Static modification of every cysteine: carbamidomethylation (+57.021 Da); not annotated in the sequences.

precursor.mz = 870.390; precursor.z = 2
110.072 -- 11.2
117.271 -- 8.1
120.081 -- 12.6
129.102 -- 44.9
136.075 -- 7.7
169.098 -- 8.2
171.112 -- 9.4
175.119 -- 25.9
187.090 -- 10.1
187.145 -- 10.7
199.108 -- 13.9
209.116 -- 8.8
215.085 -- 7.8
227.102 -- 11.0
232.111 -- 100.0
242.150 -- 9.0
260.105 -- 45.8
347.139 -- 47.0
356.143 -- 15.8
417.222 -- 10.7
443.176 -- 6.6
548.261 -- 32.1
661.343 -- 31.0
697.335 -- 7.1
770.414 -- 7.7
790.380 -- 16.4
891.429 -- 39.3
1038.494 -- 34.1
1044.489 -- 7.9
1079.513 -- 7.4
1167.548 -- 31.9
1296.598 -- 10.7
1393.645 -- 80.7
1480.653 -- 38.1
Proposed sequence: CVSPEEFTEIMNQR, confident, 99%
Mods: only the fixed ones; Molecular formula: C72H114N20O26S2; Monoisotopic mass: 1738.7655 Da; Intensity explained: 79%; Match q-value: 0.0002; Taxon: Homo sapiens; Order taken from the database: C1-V2, N12-Q13
Interpreted peaks: 120.081 (Imm-F) | 175.119 (y1) | 199.108 (int(PE-CO)) | 227.102 (int(PE)) | 232.111 (a2) | 260.105 (b2) | 347.139 (b3) | 356.143 (int(PEE)) | 417.222 (y3) | 443.176 (int(SPEE)) | 548.261 (y4) | 661.343 (y5) | 697.335 (y11^2) | 790.380 (y6) | 891.429 (y7) | 1038.494 (y8) | 1167.548 (y9) | 1296.598 (y10) | 1393.645 (y11) | 1480.653 (y12)

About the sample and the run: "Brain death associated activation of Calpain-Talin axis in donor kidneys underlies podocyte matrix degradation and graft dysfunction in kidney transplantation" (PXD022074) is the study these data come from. This one is from Homo sapiens. Proteins were proteolysed with trypsin. Data were collected on Q Exactive HF.